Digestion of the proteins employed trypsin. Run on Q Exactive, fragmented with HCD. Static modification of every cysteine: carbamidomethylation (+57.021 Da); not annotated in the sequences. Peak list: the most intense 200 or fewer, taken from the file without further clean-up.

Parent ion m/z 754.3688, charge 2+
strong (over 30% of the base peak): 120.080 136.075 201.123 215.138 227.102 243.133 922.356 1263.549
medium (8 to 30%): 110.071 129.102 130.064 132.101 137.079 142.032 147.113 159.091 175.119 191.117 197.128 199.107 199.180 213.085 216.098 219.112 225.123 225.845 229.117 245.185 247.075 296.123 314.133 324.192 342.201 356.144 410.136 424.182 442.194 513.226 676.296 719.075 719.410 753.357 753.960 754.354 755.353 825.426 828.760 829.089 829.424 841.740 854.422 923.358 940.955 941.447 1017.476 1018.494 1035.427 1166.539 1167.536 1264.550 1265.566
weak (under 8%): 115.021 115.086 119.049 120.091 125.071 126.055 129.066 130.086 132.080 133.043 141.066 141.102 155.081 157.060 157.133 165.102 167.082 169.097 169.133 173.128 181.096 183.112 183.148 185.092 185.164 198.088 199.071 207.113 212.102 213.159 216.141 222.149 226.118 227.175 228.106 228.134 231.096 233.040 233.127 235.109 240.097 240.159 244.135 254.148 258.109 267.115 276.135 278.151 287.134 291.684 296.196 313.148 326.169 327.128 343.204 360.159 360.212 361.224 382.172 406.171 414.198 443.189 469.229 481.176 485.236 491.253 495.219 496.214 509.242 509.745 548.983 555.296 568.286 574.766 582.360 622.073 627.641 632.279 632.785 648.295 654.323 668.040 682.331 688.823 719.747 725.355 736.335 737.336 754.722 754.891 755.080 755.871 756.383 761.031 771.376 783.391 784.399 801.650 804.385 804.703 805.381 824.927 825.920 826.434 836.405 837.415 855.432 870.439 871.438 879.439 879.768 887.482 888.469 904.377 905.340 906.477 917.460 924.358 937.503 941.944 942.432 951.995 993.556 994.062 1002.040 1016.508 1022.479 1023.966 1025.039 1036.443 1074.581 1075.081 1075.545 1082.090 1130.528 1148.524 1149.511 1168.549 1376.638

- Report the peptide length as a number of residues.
  It has 13 residues.

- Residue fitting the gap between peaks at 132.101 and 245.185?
  Measured gap 113.084 versus residue mass 113.084: a match to leucine or isoleucine (L/I).

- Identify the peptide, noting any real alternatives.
  - ELVPESQAYMDLL - 99%

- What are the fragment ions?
  132.101 y1 | 245.185 y2 | 360.212 y3 | 491.253 y4 | 725.355 y6 | 1166.539 y10 | 243.133 b2 | 342.201 b3 | 783.391 b7 | 854.422 b8 | 1017.476 b9 | 1148.524 b10 | 1263.549 b11 | 1376.638 b12 | 227.175 y2-H2O | 1149.511 y10-NH3 | 225.123 b2-H2O | 324.192 b3-H2O | 836.405 b8-H2O | 215.138 a2 | 287.134 int(SQA) | 296.123 int(PES-H2O) | 314.133 int(PES) | 326.169 int(VPE) | 360.159 int(MDL) | 410.136 int(YMD) | 442.194 int(PESQ) | 481.176 int(AYMD) | 513.226 int(PESQA) | 676.296 int(PESQAY) | 136.075 immonium Y | 137.079 immonium Y iso1 | 216.141 a2 iso1 | 244.135 b2 iso1 | 343.204 b3 iso1 | 784.399 b7 iso1 | 837.415 b8-H2O iso1 | 855.432 b8 iso1 | 1167.536 y10 iso1 | 1168.549 y10 iso2 | 1264.550 b11 iso1

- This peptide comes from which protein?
  SWI/SNF-related matrix-associated actin-dependent regulator of chromatin subfamily D member 1 (SMARCD1, Q96GM5), residues 139 to 151 (other genes whose proteins hold it: 2).